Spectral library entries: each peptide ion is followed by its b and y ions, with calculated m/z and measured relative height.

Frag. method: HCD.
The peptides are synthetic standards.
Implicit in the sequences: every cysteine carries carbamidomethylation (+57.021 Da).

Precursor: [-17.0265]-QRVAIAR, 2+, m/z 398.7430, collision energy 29
```
	175.119   0.770 <y1>
	246.156   0.490 <y2>
	265.176   0.060 <y5++>
	268.140   0.650 <b2>
	343.227   0.010 <y6++>
	359.240   0.440 <y3>
	367.209   0.050 <b3>
	430.277   0.990 <y4>
	438.246   0.250 <b4>
	529.346   1.000 <y5>
	551.330   0.570 <b5>
	622.367   0.500 <b6>
```

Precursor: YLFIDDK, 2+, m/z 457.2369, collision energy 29
```
	147.113   0.130 <y1>
	262.140   0.390 <y2>
	277.155   0.220 <b2>
	377.167   0.350 <y3>
	490.251   0.220 <y4>
	637.319   1.000 <y5>
	652.334   0.050 <b5>
	750.403   0.230 <y6>
```

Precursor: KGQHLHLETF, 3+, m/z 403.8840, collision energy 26
```
	166.086   0.890 <y1>
	267.134   0.240 <y2>
	314.182   0.010 <b3>
	351.196   0.210 <b6++>
	407.738   0.310 <b7++>
	451.241   0.030 <b4>
	472.259   1.000 <b8++>
	522.783   0.880 <b9++>
	564.325   0.050 <b5>
	701.384   0.090 <b6>
	814.468   0.010 <b7>
```

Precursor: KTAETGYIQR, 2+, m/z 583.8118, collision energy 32
```
	175.119   0.110 <y1>
	230.150   0.060 <b2>
	301.187   0.040 <b3>
	303.178   0.030 <y2>
	416.262   0.050 <y3>
	430.230   0.050 <b4>
	531.277   0.040 <b5>
	579.325   0.040 <y4>
	636.346   0.230 <y5>
	737.394   0.430 <y6>
	751.362   0.050 <b7>
	864.446   0.060 <b8>
	866.437   0.440 <y7>
	937.474   0.800 <y8>
	992.505   0.030 <b9>
	1038.521   1.000 <y9>
```

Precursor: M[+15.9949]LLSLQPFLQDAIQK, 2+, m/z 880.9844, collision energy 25
```
	147.113   0.050 <y1>
	261.127   0.210 <b2>
	374.211   0.380 <b3>
	461.243   0.100 <b4>
	574.327   0.170 <b5>
	702.385   0.310 <b6>
	1059.591   1.000 <b9>
	1187.642   0.260 <y10>
	1300.726   0.140 <y11>
	1387.758   0.270 <y12>
```

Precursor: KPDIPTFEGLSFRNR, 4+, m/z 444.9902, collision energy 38
```
	175.119   0.250 <y1>
	223.135   0.010 <y3++>
	226.155   0.150 <b2>
	276.163   0.010 <b5++>
	289.162   0.110 <y2>
	296.669   0.040 <y4++>
	340.185   0.130 <y5++>
	341.182   0.180 <b3>
	396.727   0.060 <y6++>
	425.238   1.000 <y7++>
	454.266   0.830 <b4>
	489.759   0.760 <y8++>
	551.319   0.040 <b5>
	563.294   0.570 <y9++>
	613.817   0.150 <y10++>
	652.366   0.120 <b6>
	662.344   0.470 <y11++>
	679.363   0.050 <y5>
	792.448   0.010 <y6>
	799.435   0.040 <b7>
	849.469   0.030 <y7>
	978.512   0.020 <y8>
```

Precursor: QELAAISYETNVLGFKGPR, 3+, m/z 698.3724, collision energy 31
```
	175.119   0.070 <y1>
	258.108   0.480 <b2>
	272.172   0.100 <y2>
	302.682   0.020 <y5++>
	329.193   0.440 <y3>
	331.193   0.080 <y6++>
	371.193   0.280 <b3>
	387.735   0.130 <y7++>
	437.269   0.060 <y8++>
	442.230   0.070 <b4>
	457.288   0.180 <y4>
	513.267   0.080 <b5>
	544.814   0.230 <y10++>
	604.357   0.140 <y5>
	609.336   0.310 <y11++>
	626.351   0.050 <b6>
	661.378   1.000 <y6>
	690.867   0.320 <y12++>
	713.383   0.020 <b7>
	734.383   0.850 <y13++>
	774.462   0.980 <y7>
	790.925   0.390 <y14++>
	826.444   0.360 <y15++>
	861.962   0.250 <y16++>
	873.531   0.270 <y8>
	918.504   0.160 <y17++>
	983.026   0.020 <y18++>
	987.573   0.280 <y9>
	1088.621   0.370 <y10>
	1217.664   0.220 <y11>
	1380.727   0.100 <y12>
	1467.759   0.160 <y13>
	1580.843   0.010 <y14>
```

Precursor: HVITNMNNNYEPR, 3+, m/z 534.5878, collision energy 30
```
	136.589   0.010 <y2++>
	175.119   0.140 <y1>
	237.135   0.380 <b2>
	272.172   1.000 <y2>
	282.642   0.010 <y4++>
	348.679   0.030 <b6++>
	350.219   0.290 <b3>
	401.214   0.290 <y3>
	451.266   0.120 <b4>
	453.707   0.030 <y7++>
	462.721   0.080 <b8++>
	519.743   0.030 <b9++>
	564.278   0.500 <y4>
	565.309   0.600 <b5>
	601.275   0.020 <b10++>
	678.321   0.300 <y5>
	696.350   0.230 <b6>
	792.363   0.250 <y6>
	810.393   0.070 <b7>
	906.406   0.120 <y7>
	924.436   0.030 <b8>
	1038.479   0.030 <b9>
```